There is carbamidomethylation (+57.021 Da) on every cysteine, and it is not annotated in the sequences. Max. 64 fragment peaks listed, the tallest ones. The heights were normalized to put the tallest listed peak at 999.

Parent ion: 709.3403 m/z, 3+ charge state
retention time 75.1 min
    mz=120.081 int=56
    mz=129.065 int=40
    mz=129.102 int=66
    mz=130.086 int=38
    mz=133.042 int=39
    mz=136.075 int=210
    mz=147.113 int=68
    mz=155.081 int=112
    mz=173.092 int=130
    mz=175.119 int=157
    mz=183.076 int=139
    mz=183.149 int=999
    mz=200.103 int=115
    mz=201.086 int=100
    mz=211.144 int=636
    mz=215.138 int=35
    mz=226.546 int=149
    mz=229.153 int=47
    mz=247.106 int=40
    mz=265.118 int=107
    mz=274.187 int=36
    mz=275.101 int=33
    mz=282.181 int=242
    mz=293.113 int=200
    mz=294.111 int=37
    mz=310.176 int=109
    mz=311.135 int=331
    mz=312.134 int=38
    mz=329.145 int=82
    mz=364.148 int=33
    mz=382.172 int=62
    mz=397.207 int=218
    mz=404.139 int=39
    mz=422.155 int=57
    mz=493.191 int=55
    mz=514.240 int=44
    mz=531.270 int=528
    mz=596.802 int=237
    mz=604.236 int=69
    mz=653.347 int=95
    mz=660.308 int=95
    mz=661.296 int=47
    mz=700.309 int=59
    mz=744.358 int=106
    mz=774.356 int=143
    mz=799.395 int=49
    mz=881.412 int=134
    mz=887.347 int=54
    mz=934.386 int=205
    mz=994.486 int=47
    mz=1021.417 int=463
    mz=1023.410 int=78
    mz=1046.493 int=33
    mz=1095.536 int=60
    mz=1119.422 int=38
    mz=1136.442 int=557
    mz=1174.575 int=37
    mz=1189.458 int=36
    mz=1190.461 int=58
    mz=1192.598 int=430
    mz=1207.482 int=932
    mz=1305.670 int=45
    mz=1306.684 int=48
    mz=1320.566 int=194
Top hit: EAQAEYELPTLHFGTEYK 99%
Modifications: none
Chemical formula: C97H140N22O32
Mass error: -0.6 ppm
Matched intensity: 29%
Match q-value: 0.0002
Species: Fervidobacterium changbaicum
Annotated peaks: imm(F) = 120.081, y1-H2O = 129.102, y1-NH3 = 130.086, imm(Y) = 136.075, y1 = 147.113, a2 = 173.092, b2-H2O = 183.076, b2 = 201.086, y2 = 310.176, b3-H2O = 311.135, b3 = 329.145, int(AEY) = 364.148, b4-H2O = 382.172, int(EYE) = 422.155, int(AEYE) = 493.191, y10 2+ = 596.802, y11 2+ = 653.347, y6 = 744.358, y13 2+ = 799.395, y7 = 881.412, y8 = 994.486, y9 = 1095.536, y10-H2O = 1174.575, y10 = 1192.598, y11 = 1305.670, y11 M+1 = 1306.684

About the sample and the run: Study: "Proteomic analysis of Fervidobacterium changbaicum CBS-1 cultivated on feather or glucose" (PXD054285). Source organism: Fervidobacterium changbaicum. Proteolytic enzyme: trypsin. Data acquired on Orbitrap Exploris 480.